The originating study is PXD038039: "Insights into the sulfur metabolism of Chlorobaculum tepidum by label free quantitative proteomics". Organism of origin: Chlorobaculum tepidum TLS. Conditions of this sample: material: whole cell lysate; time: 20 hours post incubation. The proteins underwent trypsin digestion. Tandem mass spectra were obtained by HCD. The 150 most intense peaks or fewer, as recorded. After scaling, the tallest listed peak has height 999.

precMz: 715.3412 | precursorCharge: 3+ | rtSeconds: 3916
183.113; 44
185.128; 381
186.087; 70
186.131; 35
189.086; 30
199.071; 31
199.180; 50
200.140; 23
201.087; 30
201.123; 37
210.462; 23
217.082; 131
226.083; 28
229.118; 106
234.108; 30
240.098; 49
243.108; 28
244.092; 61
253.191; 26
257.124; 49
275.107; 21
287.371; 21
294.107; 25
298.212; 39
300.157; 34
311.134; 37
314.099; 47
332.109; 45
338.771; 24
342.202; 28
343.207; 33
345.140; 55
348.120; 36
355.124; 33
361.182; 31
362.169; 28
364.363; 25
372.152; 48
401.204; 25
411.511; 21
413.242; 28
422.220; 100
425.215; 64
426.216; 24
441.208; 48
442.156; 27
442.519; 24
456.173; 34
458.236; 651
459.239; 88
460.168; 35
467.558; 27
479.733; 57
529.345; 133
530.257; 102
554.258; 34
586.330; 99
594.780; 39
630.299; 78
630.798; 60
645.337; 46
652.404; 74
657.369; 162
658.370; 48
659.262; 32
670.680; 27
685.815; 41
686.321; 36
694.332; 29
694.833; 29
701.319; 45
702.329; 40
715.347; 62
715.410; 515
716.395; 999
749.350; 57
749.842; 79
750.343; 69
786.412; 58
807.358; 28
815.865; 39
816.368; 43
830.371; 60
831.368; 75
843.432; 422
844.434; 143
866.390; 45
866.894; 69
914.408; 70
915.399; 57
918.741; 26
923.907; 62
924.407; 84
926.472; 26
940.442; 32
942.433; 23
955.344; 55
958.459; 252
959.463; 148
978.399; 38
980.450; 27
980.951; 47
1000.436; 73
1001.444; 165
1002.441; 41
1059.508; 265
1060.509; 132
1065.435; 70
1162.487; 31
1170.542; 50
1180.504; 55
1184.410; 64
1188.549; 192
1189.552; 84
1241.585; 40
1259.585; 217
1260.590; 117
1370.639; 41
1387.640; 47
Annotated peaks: y(3) +ARD = 361.182 | y(4) +P = 458.236 | y(5) +K = 586.330 | y(6) +A = 657.369 | y(7) +E = 786.412 | y(8) +G = 843.432 | y(8) 2+ = 422.220 | b(2) +AL = 185.128 | b(3) +L = 298.212 | b(4) +D = 413.242 | y(4)-NH3 = 441.208 | y(9)-NH3 = 940.442 | y(11)-NH3 = 1170.542 | y(12)-NH3 = 1241.585 | y(14)-NH3 2+ = 749.350 | y(17)-H2O 2+ = 914.408 | int(DTD-H2O) = 314.099 | int(DTD) = 332.109 | int(LLD) = 342.202 | int(TDQ) = 345.140 | int(DQQ) = 372.152 | int(DTDQ) = 460.168 | b(2) 13C = 186.131 | y(4) 13C = 459.239 | y(6) 13C = 658.370 | y(8) 13C = 844.434
Matches:
1. ALLDTDQQAETNGEAKPARD via the M+1 peak | 90%
Modifications: none; Chemical formula: C87H143N27O36; Theoretical neutral mass: 2142.0189 Da; Backbone bonds with an ion: 9 of 19